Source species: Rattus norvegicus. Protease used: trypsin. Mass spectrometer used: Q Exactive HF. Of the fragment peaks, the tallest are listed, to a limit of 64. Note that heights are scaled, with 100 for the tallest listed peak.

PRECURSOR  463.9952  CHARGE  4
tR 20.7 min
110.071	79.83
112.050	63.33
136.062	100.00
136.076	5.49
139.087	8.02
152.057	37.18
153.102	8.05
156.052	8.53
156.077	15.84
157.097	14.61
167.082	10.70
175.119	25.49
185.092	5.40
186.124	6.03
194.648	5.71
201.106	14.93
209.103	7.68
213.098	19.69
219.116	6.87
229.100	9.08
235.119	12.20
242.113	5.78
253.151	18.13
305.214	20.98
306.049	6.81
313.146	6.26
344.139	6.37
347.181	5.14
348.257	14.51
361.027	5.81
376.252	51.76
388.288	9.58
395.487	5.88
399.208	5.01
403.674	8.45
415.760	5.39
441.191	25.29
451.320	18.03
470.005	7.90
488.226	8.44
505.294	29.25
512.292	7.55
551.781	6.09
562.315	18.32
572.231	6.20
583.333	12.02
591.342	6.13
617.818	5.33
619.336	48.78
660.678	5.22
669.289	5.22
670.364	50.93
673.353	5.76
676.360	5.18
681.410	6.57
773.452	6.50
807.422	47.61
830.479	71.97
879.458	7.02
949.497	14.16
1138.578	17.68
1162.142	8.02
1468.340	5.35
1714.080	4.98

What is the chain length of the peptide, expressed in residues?
16 residues long.

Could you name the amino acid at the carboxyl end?
Arginine, symbol R.

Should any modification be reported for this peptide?
Yes; a TMTpro tag on the N-terminus.

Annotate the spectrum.
Imm-H: 110.071
b1: 376.252
y6: 670.364
b4: 619.336
y7: 807.422
b2: 505.294
y1: 175.119
tag ion: 305.214
b3: 562.315
a1: 348.257
y9: 949.497
y5: 583.333
y4: 512.292
a4: 591.342
internal GPS: 242.113
y12^2: 617.818

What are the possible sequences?
(+304.21)-AEGGPSTAAHSAHTVR
Match probability: 0.99

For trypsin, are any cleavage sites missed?
No site was missed.

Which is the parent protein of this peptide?
Deubiquitinating protein VCPIP1 (Vcpip1, Q8CF97), residues 854 to 869.